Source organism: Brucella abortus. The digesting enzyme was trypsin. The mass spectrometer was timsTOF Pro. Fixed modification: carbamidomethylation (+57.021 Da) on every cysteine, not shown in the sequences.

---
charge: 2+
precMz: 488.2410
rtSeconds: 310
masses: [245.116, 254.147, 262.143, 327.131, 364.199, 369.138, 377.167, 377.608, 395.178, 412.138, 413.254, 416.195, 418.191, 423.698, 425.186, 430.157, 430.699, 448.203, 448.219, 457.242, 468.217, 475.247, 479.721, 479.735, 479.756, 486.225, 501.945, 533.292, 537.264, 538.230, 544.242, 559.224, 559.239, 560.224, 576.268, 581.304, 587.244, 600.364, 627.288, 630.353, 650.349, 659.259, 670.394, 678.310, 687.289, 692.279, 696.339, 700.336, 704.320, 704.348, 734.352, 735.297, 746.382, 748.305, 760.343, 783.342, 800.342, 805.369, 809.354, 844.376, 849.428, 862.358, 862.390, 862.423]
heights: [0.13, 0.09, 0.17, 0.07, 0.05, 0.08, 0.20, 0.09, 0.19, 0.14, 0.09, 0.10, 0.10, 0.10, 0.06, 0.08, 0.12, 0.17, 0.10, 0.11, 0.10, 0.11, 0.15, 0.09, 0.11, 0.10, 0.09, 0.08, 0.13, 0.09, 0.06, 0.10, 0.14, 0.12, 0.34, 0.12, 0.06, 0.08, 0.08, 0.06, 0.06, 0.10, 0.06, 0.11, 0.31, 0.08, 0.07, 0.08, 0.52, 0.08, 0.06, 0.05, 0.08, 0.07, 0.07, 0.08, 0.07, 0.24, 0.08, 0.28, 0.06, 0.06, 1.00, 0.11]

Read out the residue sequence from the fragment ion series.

In neutral form, the 2+ precursor at m/z 488.2410 has a mass of 974.467 Da.

y ladder (C-terminus first), start = water + proton (19.018):
y2 262.143: +243.125 = a gap, perhaps D + K, or R + S
y3 377.167: +115.024 = D
y4 448.203: +71.036 = A
y5 576.268: +128.065 = Q
y6 704.320: +128.052 = Q
y7 805.369: +101.049 = T
y8 862.390: +57.021 = G
From: last y ion; to: whole peptide (MH+); difference: 113.08 = L/I

Sequence with mass gaps: LGTQQAD{243.125}. L stands for leucine or isoleucine, which have the same mass.

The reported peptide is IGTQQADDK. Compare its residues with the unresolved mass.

Gap 243.125 -> DK (243.122)
Its calculated mass is 974.467 Da, and the precursor gives 974.467.

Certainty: 99%
Peak annotations: 245.116 (y2-17); 254.147 (b3-18); 262.143 (y2); 377.167 (y3); 430.157 (internal QADD); 448.203 (y4); 559.239 (y5-17); 576.268 (y5); 581.304 (b6-18); 687.289 (y6-17); 704.320 (y6); 805.369 (y7); 844.376 (y8-18); 862.390 (y8)